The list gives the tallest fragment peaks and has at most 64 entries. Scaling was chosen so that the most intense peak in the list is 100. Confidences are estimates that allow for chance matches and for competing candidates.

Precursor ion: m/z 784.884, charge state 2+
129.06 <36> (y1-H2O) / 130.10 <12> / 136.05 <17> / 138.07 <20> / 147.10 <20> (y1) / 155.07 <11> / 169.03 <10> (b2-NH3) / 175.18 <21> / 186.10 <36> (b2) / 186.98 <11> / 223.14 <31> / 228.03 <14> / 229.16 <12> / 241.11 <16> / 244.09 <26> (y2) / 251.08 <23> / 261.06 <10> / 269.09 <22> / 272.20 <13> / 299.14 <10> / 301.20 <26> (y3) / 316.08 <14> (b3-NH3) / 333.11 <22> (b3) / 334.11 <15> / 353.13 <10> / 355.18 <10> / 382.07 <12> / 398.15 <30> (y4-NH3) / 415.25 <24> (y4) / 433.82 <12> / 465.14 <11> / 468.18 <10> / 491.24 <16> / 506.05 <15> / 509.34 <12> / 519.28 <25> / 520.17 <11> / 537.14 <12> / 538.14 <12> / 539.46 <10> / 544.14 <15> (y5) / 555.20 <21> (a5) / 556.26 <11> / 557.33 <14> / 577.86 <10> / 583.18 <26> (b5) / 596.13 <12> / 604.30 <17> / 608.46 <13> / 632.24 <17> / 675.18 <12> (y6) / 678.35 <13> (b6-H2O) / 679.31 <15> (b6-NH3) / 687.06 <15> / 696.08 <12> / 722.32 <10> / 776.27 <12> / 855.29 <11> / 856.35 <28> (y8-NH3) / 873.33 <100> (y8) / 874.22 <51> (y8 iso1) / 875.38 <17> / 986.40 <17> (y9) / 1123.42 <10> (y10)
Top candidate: GQM(ox)LHIPTMENGPK [high, 99%]
PTMs: oxidation on M3
Elemental formula: C66H109N19O21S2
Theoretical neutral mass: 1567.7487 Da
Matched intensity: 48%
Organism: Mus musculus
Measured neutral mass: 1567.753 Da
Residues whose order the peaks leave open: G1-Q2, P7-T8

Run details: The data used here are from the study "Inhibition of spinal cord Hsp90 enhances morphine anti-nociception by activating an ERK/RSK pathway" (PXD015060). Sample species: Mus musculus. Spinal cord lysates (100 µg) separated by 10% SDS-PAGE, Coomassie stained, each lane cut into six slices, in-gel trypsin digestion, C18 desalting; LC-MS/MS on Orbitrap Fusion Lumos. Experimental condition: material: spinal cord lysate; extract: SDS-PAGE gel slice, in-gel trypsin digest. Instrument used: Orbitrap Fusion Lumos. Low-resolution MS/MS; allow 0.5 m/z on fragment masses.